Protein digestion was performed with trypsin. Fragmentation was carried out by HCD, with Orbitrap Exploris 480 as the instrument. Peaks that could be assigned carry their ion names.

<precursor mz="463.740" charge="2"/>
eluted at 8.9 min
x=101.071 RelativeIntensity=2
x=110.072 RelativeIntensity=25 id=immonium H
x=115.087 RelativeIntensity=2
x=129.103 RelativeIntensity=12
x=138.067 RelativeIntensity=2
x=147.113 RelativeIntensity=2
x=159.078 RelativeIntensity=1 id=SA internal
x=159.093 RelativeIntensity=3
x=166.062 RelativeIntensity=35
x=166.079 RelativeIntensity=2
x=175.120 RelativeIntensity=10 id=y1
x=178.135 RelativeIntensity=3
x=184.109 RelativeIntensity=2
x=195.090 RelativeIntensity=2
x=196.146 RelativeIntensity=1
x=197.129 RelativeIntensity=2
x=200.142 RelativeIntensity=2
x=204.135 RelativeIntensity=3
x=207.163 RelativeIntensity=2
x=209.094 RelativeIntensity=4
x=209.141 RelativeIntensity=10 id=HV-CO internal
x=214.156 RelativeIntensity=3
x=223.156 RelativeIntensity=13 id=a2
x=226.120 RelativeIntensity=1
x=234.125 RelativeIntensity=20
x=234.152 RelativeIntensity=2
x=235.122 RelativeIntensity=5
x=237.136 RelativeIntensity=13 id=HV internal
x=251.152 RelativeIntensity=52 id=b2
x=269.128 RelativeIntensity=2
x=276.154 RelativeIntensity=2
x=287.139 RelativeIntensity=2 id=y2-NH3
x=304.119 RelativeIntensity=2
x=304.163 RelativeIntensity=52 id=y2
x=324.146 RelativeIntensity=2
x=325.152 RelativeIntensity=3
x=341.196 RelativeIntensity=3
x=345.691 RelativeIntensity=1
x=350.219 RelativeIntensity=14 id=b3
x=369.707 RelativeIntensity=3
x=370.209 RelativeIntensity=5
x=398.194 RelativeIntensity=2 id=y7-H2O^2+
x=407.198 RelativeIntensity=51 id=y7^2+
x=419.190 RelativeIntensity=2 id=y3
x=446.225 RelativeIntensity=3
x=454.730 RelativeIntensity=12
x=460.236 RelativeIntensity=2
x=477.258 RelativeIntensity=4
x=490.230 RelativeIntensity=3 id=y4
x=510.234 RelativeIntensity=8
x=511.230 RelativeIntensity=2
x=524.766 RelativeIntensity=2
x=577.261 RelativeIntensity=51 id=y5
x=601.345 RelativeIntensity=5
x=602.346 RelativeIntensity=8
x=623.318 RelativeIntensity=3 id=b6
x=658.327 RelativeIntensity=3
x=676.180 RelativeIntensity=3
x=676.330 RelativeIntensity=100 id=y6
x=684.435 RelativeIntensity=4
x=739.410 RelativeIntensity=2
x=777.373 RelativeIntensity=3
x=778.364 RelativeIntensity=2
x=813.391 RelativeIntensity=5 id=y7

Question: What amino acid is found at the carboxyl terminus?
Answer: It is arginine (R).

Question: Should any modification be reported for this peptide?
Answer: No, none.

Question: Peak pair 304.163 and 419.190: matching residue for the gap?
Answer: Delta = 115.027; match: aspartate (D) (residue mass 115.027).

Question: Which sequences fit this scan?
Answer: IHVSADER - very high, 99%